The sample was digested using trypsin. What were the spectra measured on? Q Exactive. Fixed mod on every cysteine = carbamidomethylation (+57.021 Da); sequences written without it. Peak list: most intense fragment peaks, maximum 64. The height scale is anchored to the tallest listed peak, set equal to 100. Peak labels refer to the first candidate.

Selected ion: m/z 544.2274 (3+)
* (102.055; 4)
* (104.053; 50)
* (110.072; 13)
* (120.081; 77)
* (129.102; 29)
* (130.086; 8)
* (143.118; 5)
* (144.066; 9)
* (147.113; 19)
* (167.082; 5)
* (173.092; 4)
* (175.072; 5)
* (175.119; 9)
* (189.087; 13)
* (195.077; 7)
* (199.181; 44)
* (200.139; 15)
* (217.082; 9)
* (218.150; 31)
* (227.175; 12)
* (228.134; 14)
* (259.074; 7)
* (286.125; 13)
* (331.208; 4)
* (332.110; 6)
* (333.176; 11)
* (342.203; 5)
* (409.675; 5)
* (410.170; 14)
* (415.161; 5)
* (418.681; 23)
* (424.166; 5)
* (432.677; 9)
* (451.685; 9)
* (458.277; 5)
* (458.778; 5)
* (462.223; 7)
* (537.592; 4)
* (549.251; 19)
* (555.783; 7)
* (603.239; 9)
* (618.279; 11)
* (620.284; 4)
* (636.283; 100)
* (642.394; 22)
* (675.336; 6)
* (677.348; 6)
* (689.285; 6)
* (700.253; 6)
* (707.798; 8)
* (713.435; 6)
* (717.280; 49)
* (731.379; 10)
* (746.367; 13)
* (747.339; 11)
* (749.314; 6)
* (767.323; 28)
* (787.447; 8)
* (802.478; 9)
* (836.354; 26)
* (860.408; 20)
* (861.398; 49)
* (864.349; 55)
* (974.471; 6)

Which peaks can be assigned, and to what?
147.113 [y1+], 218.150 [y2+], 333.176 [y3+], 462.223 [y4+], 549.251 [y5+], 636.283 [y6+], 767.323 [y7+], 707.798 [y12++], 217.082 [b2+], 332.110 [b3+], 603.239 [b5+], 717.280 [b6+], 864.349 [b7+], 432.677 [b7++], 129.102 [y1-H2O+], 130.086 [y1-NH3+], 200.139 [y2-H2O+], 618.279 [y6-H2O+], 749.314 [y7-H2O+], 700.253 [b6-NH3+], 424.166 [b7-NH3++], 189.087 [a2+], 689.285 [a6+], 836.354 [a7+], 175.072 [internal SS], 102.055 [imm. E], 104.053 [imm. M], 120.081 [imm. F]

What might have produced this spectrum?
DTDRDNFMSSEDAK - confident

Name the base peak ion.
mz=636.283; ion=y6+; description=the last 6 residues (SSEDAK), charge 1+

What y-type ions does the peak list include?
y1, y2, y3, y4, y5, y6, y7 and y12.

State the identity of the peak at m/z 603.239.
m/z 603.239 = b5+; the first 5 residues (DTDRD), charge 1+.